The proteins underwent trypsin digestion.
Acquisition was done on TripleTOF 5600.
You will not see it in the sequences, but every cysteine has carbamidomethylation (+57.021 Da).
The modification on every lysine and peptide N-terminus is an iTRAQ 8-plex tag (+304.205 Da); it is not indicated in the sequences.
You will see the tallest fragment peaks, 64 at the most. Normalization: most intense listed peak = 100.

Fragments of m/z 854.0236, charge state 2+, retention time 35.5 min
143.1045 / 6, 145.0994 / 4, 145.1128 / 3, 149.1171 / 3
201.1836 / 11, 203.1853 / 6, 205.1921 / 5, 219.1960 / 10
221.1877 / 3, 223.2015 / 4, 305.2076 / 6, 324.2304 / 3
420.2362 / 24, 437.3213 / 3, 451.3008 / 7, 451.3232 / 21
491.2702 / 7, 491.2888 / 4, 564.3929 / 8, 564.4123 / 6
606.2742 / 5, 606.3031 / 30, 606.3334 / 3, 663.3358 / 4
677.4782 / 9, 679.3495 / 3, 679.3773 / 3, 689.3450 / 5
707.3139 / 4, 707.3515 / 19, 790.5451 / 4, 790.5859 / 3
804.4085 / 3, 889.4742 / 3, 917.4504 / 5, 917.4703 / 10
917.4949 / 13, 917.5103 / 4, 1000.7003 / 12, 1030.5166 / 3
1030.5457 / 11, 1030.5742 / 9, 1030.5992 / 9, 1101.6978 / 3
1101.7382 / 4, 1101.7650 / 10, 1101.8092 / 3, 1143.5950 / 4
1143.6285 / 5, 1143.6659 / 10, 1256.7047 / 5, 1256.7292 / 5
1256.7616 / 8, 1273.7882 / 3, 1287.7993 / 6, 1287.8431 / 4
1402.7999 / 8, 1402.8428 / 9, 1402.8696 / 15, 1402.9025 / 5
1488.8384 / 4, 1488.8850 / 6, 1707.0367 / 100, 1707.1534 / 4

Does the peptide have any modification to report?
No, there is none to report.

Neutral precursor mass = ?
Computed: 1706.033 Da. Method: (m/z − 1.00728) × 2.

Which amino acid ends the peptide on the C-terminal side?
Lysine, written K.

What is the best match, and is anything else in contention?
DADTPILIIK [very strong]

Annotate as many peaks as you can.
451.3232 is y1; 564.3929 is y2; 677.4782 is y3; 790.5859 is y4; 1000.7003 is y6; 1101.7650 is y7; 1287.7993 is y9; 420.2362 is b1; 491.2702 is b2; 606.3031 is b3; 707.3515 is b4; 804.4085 is b5; 917.4949 is b6; 1030.5742 is b7; 1143.6659 is b8; 1256.7292 is b9; 689.3450 is b4-18; 324.2304 is internal PIL

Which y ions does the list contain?
y1, y2, y3, y4, y6, y7 and y9.